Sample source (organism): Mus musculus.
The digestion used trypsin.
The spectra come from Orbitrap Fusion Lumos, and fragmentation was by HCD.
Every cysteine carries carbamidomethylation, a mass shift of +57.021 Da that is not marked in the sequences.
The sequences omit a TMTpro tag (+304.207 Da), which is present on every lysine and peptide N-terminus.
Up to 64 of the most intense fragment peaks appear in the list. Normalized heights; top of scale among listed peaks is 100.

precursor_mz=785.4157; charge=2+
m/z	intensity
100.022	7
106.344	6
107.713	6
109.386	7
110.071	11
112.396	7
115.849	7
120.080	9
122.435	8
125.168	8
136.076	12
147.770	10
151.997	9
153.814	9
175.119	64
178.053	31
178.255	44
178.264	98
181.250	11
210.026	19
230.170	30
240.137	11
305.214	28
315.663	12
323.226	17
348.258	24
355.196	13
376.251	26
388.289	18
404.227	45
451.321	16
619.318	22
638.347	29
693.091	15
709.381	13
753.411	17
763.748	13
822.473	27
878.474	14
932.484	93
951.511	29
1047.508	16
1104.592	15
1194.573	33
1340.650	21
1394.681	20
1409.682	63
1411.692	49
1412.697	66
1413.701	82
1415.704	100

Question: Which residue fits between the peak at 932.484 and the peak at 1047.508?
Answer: They sit 115.024 apart, and that matches aspartate (D) (residue mass 115.027).

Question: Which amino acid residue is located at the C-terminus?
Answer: That is arginine (R).

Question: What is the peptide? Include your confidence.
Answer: AFDAIESAQSAR
Certainty: 99%

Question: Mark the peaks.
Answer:
175.119 → y1 +R
619.318 → y6
932.484 → y9 +AIE
1047.508 → y10 +D
1194.573 → y11 +F
376.251 → b1 +A
638.347 → b3 +FD
709.381 → b4 +A
822.473 → b5 +I
951.511 → b6 +E
348.258 → a1
120.080 → F immonium
305.214 → cleaved tag

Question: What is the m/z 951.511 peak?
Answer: You are looking at b6 at m/z 951.511, which corresponds to the first 6 residues (AFDAIE), charge 1+.

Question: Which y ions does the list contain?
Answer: y1, y6, y9, y10 and y11.

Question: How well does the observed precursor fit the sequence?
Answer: A theoretical m/z of 785.4132 puts the error at +3.1 ppm.

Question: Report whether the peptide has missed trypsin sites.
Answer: Count: 0.